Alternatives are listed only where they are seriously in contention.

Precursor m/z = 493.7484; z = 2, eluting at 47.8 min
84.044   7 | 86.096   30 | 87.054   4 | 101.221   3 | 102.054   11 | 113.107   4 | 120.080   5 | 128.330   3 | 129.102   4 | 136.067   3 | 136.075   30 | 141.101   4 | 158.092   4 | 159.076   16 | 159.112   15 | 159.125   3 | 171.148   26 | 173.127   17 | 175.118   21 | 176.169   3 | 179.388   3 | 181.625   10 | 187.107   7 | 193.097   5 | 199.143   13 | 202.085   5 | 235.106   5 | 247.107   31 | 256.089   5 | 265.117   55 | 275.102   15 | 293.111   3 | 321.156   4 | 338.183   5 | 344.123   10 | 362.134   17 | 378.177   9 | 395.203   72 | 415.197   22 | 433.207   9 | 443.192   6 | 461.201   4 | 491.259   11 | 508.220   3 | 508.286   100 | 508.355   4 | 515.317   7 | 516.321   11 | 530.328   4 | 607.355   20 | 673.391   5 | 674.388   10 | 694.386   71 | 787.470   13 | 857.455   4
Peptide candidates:
* EYSVIGYR, probability 0.99
Modified residues: none
Calculated mass: 985.4869 Da
Mass error: -4.7 ppm
Matched intensity: 65%
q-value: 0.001
Taxon: Arabidopsis thaliana
Termini: one end was not made by the enzyme
Stretches of unproven order: none
Peak assignments: 508.286 (y4+); 395.203 (y3+); 694.386 (y6+); 265.117 (a2+); 86.096 (immonium L/I); 136.075 (immonium Y); 175.118 (y1+); 607.355 (y5+); 362.134 (b3-H2O+); 275.102 (b2-H2O+); 159.112 (SV-CO internal); 491.259 (y4-NH3+); 102.054 (a1+); 378.177 (y3-NH3+); 84.044 (immonium E-H2O); 187.107 (SV internal); 338.183 (y2+); 158.092 (y1-NH3+); 857.455 (y7+); 321.156 (y2-NH3+); 461.201 (b4-H2O+); 293.111 (b2+)

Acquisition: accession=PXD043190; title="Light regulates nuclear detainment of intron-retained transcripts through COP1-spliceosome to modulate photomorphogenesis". In terms of species, the sample is from Arabidopsis thaliana. The digestion used trypsin. Precursors were fragmented using HCD; instrument: Orbitrap Fusion.